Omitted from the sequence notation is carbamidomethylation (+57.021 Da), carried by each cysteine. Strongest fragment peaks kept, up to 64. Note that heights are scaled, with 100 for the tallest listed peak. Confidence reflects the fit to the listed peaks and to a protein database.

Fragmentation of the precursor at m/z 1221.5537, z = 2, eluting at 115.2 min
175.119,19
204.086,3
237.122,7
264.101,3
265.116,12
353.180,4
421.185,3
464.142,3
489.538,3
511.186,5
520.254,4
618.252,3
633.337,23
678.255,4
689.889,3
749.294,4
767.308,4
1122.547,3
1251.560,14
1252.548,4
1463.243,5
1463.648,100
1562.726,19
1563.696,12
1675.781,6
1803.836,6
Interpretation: TYMDQGALVPDELTCDLVMDR (prob. 99%)
Mods: only the fixed ones
Elemental formula: C102H164N26O37S3
Order taken from the database: T1-Y2, M3-D4, G6-A7, P10-D11, L13-D16, M19-D20
What each peak is:
175.119	y1
237.122	a2
265.116	b2
421.185	y3
511.186	b4
520.254	y4
633.337	y5
678.255	b6-H2O
749.294	b7-H2O
767.308	b7
1122.547	y9
1251.560	y10
1463.648	y12
1562.726	y13
1675.781	y14
1803.836	y16

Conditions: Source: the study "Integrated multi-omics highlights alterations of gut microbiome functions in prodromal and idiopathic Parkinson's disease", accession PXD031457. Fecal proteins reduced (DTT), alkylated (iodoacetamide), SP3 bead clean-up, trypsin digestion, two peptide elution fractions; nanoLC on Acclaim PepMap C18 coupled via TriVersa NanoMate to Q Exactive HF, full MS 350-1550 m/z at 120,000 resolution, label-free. Conditions of this sample: organism: human gut metagenome; material: feces; clinical group: idiopathic REM sleep behaviour disorder. Enzyme used for proteolysis: trypsin. Acquisition was done on Q Exactive HF.